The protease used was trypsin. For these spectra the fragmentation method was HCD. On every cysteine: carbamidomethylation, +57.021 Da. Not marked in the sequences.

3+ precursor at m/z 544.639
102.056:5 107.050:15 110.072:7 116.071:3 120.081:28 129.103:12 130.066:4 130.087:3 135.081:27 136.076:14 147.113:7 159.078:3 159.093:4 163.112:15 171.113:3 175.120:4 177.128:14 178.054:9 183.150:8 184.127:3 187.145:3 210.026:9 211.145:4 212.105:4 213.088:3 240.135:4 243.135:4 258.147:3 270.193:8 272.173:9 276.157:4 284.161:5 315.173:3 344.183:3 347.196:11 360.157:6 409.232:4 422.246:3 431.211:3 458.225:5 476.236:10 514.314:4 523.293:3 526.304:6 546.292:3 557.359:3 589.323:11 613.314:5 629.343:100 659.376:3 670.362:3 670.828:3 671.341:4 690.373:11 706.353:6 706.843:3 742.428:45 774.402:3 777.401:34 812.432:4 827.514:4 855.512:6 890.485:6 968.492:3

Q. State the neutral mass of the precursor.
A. Neutral mass: 1630.895 Da; formula: (m/z − 1.00728) × 3.

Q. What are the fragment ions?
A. {"y1 +K": 147.113, "y2 +E": 276.157, "y3 +A": 347.196, "y4 +E": 476.236, "y5 +L": 589.323, "y6 +T": 690.373, "y7 +S": 777.401, "y8 +L": 890.485, "b2 +RI": 270.193, "b3++ +P": 184.127, "b4 +F": 514.314, "b5 +D": 629.343, "b5++": 315.173, "b6 +L": 742.428, "b7 +L": 855.512, "y1-H2O": 129.103, "y1-NH3": 130.087, "y2-H2O": 258.147, "y2-NH3++": 130.066, "y4-H2O": 458.225, "b3-H2O++": 175.120, "b12-NH3++": 670.362, "a7": 827.514, "internal IP-CO": 183.150, "internal IP": 211.145, "internal LE": 243.135, "internal TLE": 344.183, "internal PFD": 360.157, "imm(E)": 102.056, "imm(F)": 120.081}

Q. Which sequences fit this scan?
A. RIPFDLLSTLEAEK
Chance of being right: 99%

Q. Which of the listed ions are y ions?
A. y1, y2, y3, y4, y5, y6, y7 and y8.